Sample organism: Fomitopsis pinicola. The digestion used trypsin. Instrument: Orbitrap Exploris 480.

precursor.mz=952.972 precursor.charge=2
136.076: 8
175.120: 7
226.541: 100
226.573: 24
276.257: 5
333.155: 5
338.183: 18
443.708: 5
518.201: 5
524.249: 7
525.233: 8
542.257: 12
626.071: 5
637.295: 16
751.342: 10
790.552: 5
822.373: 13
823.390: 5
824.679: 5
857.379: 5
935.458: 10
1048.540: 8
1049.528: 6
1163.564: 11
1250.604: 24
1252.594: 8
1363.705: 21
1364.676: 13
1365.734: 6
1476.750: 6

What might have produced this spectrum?
1) EANNLLSDILANPSDYR, probability 99%

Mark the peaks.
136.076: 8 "immonium Y"
175.120: 7 "y1"
226.541: 100 "unassigned"
226.573: 24 "unassigned"
276.257: 5 "unassigned"
333.155: 5 "unassigned"
338.183: 18 "y2"
443.708: 5 "unassigned"
518.201: 5 "unassigned"
524.249: 7 "b5-H2O"
525.233: 8 "b5-NH3"
542.257: 12 "b5"
626.071: 5 "unassigned"
637.295: 16 "y5"
751.342: 10 "y6"
790.552: 5 "unassigned"
822.373: 13 "y7"
823.390: 5 "unassigned"
824.679: 5 "unassigned"
857.379: 5 "unassigned"
935.458: 10 "y8"
1048.540: 8 "y9"
1049.528: 6 "unassigned"
1163.564: 11 "y10"
1250.604: 24 "y11"
1252.594: 8 "unassigned"
1363.705: 21 "y12"
1364.676: 13 "unassigned"
1365.734: 6 "unassigned"
1476.750: 6 "y13"

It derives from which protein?
Cytochrome P450 (FOMPIDRAFT_1050052, S8E4B0, Fomitopsis schrenkii), residues 158 to 174.

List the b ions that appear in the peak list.
b5.

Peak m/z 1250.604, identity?
The ion y11 accounts for m/z 1250.604: the last 11 residues (SDILANPSDYR), charge 1+.

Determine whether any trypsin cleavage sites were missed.
Zero missed sites.